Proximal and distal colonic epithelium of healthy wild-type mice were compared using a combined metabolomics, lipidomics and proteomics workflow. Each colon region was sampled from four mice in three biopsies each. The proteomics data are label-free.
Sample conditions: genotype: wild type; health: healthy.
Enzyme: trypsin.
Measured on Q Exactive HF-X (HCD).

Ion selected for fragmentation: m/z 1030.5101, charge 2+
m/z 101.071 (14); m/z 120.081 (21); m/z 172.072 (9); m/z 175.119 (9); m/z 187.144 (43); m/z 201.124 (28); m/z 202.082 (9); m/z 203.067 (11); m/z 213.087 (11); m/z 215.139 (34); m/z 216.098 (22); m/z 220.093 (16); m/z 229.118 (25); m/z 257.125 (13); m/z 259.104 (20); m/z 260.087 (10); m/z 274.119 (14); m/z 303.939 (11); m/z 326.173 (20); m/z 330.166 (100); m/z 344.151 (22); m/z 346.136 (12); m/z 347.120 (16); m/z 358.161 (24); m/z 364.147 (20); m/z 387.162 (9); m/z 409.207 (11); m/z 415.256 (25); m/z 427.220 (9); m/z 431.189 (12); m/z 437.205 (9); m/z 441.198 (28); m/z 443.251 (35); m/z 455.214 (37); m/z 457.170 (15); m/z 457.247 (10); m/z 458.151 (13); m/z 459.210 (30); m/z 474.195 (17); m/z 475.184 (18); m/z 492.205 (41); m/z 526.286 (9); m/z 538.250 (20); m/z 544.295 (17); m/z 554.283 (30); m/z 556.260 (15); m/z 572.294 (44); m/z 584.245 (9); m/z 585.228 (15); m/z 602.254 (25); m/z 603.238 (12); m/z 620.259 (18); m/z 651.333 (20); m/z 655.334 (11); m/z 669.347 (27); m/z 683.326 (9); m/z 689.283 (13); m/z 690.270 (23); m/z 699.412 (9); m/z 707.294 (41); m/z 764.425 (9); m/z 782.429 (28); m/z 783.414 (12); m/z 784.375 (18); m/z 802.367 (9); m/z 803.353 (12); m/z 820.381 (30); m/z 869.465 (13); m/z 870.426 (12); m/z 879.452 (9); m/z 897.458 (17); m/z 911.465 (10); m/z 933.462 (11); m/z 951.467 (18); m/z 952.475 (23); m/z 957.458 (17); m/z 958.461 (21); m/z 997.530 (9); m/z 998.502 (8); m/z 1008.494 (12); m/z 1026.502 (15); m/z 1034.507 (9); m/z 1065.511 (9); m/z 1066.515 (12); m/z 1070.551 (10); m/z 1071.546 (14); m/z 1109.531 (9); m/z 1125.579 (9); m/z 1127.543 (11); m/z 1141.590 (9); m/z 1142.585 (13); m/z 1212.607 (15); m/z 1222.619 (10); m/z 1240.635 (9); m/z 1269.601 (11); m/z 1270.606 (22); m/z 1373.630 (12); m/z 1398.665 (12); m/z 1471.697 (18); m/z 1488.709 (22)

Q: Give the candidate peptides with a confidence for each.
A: TIDIEPDIETLLSQQSGNS
Match probability: 99%

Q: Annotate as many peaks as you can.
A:
101.071  imm. Q
172.072  internal-GN
187.144  a2
201.124  internal-LS
202.082  y2-H2O
203.067  y2-NH3
213.087  internal-PD
215.139  b2
216.098  internal-SQ
220.093  y2
229.118  internal-ID
257.125  internal-QQ
259.104  y3-H2O
260.087  y3-NH3
326.173  internal-PDI
330.166  b3
346.136  y4-H2O
347.120  y4-NH3
358.161  internal-DIE
364.147  y4
387.162  internal-QSGN
415.256  a4
431.189  internal-SQQS
443.251  b4
455.214  internal-DIEP
459.210  internal-DIET
474.195  y5-H2O
475.184  y5-NH3
492.205  y5
544.295  a5
554.283  b5-H2O
556.260  internal-PDIET
572.294  b5
602.254  y6-H2O
603.238  y6-NH3
620.259  y6
651.333  b6-H2O
669.347  b6
689.283  y7-H2O
690.270  y7-NH3
707.294  y7
784.375  b7
802.367  y8-H2O
803.353  y8-NH3
820.381  y8
869.465  a8
879.452  b8-H2O
897.458  b8
933.462  y9
998.502  a9
1008.494  b9-H2O
1026.502  b9
1034.507  y10
1109.531  b10-H2O
1127.543  b10
1222.619  b11-H2O
1240.635  b11
1471.697  y14-NH3
1488.709  y14

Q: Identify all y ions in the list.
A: y2, y4, y5, y6, y7, y8, y9, y10 and y14.

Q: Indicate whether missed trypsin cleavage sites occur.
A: No missed sites.